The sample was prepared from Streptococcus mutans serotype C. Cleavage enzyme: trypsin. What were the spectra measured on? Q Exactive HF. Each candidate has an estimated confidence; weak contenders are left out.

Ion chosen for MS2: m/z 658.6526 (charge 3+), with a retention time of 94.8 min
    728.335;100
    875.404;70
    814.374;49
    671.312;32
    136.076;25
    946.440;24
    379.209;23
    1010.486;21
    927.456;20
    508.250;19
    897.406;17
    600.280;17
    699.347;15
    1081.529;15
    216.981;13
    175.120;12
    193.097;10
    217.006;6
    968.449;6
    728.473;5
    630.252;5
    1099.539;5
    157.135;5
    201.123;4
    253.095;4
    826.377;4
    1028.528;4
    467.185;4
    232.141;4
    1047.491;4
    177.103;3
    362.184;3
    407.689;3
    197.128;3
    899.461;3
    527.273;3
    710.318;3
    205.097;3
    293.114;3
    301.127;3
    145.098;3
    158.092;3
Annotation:
136.076  imm(Y)
157.135  a2
158.092  y1-NH3
175.120  y1
177.103  internal FG-CO
205.097  internal FG
232.141  y2
253.095  internal HD
293.114  internal YE
301.127  internal YH
362.184  y3-NH3
379.209  y3
407.689  b7++
467.185  internal HDVD
508.250  y4
600.280  b5
671.312  y5
699.347  b6
710.318  y6-H2O
728.335  y6
814.374  b7
875.404  y7
899.461  a8
927.456  b8
946.440  y8
1010.486  b9-H2O
1047.491  y9
1081.529  b10-H2O
1099.539  b10
Leading candidate: LAYHDVDLTAFGYEFGR (confidence 0.99)
Mods: none; Chemical formula: C92H128N22O27; Precursor error: +2.0 ppm; Share of listed intensity explained: 86%; Cleavages seen: 12 of 16; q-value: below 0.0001; From protein: adenosylhomocysteine nucleosidase (IGS65_000600, A0AAX1K3F0); Observed mass: 1972.936 Da